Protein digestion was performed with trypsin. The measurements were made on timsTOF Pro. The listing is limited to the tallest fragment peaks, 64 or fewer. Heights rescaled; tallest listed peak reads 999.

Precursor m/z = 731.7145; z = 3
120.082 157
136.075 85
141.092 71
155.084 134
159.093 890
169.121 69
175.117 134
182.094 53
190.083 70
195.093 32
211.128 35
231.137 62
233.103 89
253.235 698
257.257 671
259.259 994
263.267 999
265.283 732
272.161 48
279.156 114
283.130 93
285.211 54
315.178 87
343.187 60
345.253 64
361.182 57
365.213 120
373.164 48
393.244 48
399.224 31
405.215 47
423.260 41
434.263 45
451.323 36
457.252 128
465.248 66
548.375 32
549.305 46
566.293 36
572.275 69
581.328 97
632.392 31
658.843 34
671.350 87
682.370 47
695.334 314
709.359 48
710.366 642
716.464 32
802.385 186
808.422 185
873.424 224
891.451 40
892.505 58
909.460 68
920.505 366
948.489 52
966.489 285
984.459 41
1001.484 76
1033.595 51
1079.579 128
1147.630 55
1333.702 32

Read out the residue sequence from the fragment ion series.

The precursor is at m/z 731.7145, its charge is 3+, and its neutral mass is 2192.122 Da.

Series: y; read from: C-terminus; start: water plus a proton (19.018):
y1 175.117: +156.099 = R
y ion 457.252: +282.135 = an unresolved gap
y ion 572.275: +115.023 = D
y ion 671.350: +99.075 = V
y ion 802.385: +131.035 = M
y ion 873.424: +71.039 = A
y ion 1001.484: +128.060 = Q
Difference between MH+ and the last y ion: 1191.64 = an unresolved gap

With a proton (1.007) as the starting point, the b ladder from the N-terminus reads:
b1 465.248: +464.241 = C(+57.02) with the terminal +304.21
b2 566.293: +101.045 = T
b3 695.334: +129.041 = E
b4 808.422: +113.088 = L/I
b5 909.460: +101.038 = T
b6 966.489: +57.029 = G
b7 1079.579: +113.090 = L/I

The complement of y 1001.484 lies 113.07 from b 1079.579: L/I

Sequence with mass gaps: [TMTpro]-C[Carbamidomethyl]TELTGLLQAMVD(282.135 Da)R. L stands for leucine or isoleucine, which have the same mass.

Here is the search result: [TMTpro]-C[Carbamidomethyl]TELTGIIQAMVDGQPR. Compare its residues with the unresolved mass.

282.135: GQP, 282.133 by calculation
Whole peptide: calculated 2192.125 Da, measured 2192.122.

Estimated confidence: 99%
Fragment annotation: 175.12 [y1]; 457.25 [y4]; 572.28 [y5]; 671.35 [y6]; 802.39 [y7]; 873.42 [y8]; 1001.48 [y9]; 465.25 [b1]; 566.29 [b2]; 695.33 [b3]; 808.42 [b4]; 909.46 [b5]; 966.49 [b6]; 1079.58 [b7]; 984.46 [y9-NH3]; 891.45 [b5-H2O]; 948.49 [b6-H2O]; 272.16 [internal LTG]